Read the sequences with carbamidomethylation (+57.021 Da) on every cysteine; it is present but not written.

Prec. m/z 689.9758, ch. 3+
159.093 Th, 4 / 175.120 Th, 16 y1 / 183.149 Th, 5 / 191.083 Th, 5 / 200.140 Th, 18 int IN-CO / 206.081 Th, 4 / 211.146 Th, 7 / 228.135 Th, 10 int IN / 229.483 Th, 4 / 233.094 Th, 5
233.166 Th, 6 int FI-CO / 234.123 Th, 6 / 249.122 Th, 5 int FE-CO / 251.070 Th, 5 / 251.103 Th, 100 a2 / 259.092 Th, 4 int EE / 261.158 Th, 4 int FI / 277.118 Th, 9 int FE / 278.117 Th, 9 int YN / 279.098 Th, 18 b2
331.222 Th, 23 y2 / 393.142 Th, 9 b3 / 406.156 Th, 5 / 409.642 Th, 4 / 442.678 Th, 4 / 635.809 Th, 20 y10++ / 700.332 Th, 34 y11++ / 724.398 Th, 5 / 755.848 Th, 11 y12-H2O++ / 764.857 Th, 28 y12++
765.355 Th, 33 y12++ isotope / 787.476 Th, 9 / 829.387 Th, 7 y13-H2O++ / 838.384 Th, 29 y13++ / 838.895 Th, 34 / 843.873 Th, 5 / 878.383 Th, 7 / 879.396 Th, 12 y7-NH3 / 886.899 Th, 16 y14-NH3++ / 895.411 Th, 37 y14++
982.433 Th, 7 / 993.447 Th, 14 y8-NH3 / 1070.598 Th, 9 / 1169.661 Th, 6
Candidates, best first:
1. DYNFEEFINSFESDRR (0.90)
Mods: none
Monoisotopic mass: 2066.8970 Da
Error: +4.1 ppm
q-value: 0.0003
Neutral mass: 2066.906 Da
Order not shown by the fragments: D1-Y2, F7-D14

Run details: Conditions of this sample: organism: Plasmodium falciparum; strain: NF54; extract: streptavidin pull-down of biotinylated proteins; method: nanoLC-MS/MS Orbitrap Exploris 480 DDA positive mode. Proteolysis: trypsin. Fragmentation: HCD.